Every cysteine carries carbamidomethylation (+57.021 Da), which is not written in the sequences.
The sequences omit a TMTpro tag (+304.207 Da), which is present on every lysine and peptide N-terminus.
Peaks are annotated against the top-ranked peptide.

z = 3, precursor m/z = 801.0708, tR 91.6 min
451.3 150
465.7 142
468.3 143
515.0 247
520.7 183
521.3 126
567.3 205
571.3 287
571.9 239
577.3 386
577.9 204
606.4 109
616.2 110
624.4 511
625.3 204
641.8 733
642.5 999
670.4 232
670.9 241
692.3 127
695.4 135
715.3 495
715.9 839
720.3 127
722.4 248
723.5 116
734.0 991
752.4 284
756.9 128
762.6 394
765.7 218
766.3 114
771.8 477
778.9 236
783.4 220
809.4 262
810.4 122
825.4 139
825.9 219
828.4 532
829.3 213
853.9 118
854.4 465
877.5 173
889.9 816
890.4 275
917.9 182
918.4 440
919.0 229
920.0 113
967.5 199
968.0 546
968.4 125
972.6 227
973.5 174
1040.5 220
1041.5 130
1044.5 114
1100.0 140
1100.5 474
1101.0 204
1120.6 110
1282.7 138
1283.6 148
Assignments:
y4 468.3
y5 567.3
y6 624.4
y7 695.4
y8 752.4
y9 809.4
y10 972.6
b5 877.5
b6 1040.5
b8 1282.7
b9^2 715.3
b11^2 825.4
b12^2 854.4
b13^2 889.9
b14^2 918.4
b15^2 967.5
b17^2 1100.5
y4-NH3 451.3
y6-H2O 606.4
y6 13C 625.3
y9 13C 810.4
y10 13C 973.5
b6 13C 1041.5
Ranked matches:
1) SQIDEYLEFYGGAGVQHIA, probability 0.90
Elemental formula: C103[13C]7H162N24[15N]2O34 | Calculated monoisotopic mass: 2400.1922 Da | Precursor mass error: -0.7 ppm | Intensity explained: 35% | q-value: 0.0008

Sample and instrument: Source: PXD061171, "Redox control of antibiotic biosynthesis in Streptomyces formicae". The sample was taken from Streptomyces formicae. Recorded for this sample: material: whole-cell biomass; medium: SFM agar; time: 5 days growth. Proteins were proteolysed with trypsin. The measurements used Orbitrap Eclipse as the mass spectrometer and CID for fragmentation. MS2 resolution: low (0.5 m/z tolerance).